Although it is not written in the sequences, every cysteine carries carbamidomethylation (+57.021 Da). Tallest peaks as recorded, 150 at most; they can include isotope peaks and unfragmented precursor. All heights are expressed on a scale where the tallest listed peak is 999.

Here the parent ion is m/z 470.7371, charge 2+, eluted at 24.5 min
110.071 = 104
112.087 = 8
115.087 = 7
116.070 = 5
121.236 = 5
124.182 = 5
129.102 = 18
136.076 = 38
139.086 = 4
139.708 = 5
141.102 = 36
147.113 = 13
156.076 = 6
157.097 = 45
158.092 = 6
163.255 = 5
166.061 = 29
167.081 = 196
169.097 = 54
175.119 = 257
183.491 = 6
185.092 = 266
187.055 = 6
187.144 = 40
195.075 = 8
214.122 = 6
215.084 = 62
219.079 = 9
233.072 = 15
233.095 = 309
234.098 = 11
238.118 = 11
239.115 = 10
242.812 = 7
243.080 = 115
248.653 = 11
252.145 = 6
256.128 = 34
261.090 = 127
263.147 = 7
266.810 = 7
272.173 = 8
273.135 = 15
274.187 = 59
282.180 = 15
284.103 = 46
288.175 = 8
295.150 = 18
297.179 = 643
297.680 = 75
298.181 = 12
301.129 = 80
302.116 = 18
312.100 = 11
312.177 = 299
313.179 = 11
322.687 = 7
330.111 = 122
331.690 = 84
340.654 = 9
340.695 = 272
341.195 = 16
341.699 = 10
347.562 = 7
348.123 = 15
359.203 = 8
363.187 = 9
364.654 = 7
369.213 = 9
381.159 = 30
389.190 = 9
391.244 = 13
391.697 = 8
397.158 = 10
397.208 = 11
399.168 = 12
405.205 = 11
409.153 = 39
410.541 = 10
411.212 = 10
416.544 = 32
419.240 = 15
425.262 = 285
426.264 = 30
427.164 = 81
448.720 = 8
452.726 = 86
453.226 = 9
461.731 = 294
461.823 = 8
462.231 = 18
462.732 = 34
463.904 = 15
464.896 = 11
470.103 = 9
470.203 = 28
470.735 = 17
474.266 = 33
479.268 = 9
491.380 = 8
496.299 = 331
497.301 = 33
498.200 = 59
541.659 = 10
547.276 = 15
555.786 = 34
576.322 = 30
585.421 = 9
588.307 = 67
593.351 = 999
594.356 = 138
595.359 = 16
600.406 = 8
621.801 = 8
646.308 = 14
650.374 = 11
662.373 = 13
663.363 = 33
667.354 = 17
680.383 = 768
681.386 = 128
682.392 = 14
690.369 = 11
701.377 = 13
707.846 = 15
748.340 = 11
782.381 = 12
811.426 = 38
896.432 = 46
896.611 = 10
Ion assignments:
* 593.351 = y5
* 680.383 = y6
* 297.179 = y5^2
* 496.299 = y4
* 233.095 = a2
* 312.177 = y2
* 461.731 = precursor-18^2
* 425.262 = y3
* 340.695 = y6^2
* 185.092 = int. SP
* 175.119 = y1
* 167.081 = int. SP-18
* 594.356 = y5 isotope
* 681.386 = y6 isotope
* 261.090 = b2
* 330.111 = b3-18
* 243.080 = b2-18
* 110.071 = imm H
* 331.690 = y6-18^2
* 427.164 = b4-18
* 297.680 = y5^2 isotope
* 498.200 = b5-18
* 169.097 = int. PA
* 157.097 = int. SP-28
* 811.426 = y7
* 141.102 = int. PA-28
* 256.128 = int. SPA
* 663.363 = y6-17
* 497.301 = y4 isotope
* 426.264 = y3 isotope
* 576.322 = y5-17
* 295.150 = y2-17
* 462.231 = precursor-18^2 isotope
* 470.735 = precursor^2
* 341.195 = y6^2 isotope
* 595.359 = y5 2nd isotope
* 282.180 = int. PAL
* 348.123 = b3
* 419.240 = int. PALH
* 682.392 = y6 2nd isotope
* 662.373 = y6-18
* 298.181 = y5^2 2nd isotope
* 234.098 = a2 isotope
* 748.340 = b7-18
* 248.653 = y4^2
* 238.118 = int. SPA-18
* 313.179 = y2 isotope
* 397.208 = y7-18^2
* 341.699 = y6^2 2nd isotope
* 369.213 = int. SPAL
* 219.079 = int. MS
* 479.268 = y4-17
* 112.087 = imm R-17
* 158.092 = y1-17
Sequence: EMSPALHR
Reliability: 99%
Modified residues: none | Chemical formula: C39H65N13O12S | Calculated mass: 939.4596 Da | Precursor mass error: +0.0 ppm | Backbone bonds with an ion: 7 of 7 | Protein match: GTP-binding protein Rhes (RASD2, Q96D21) | Protein positions: 195-202 | Order not fixed by the main ion series: none

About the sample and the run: Source organism: Homo sapiens. For these spectra the fragmentation method was HCD.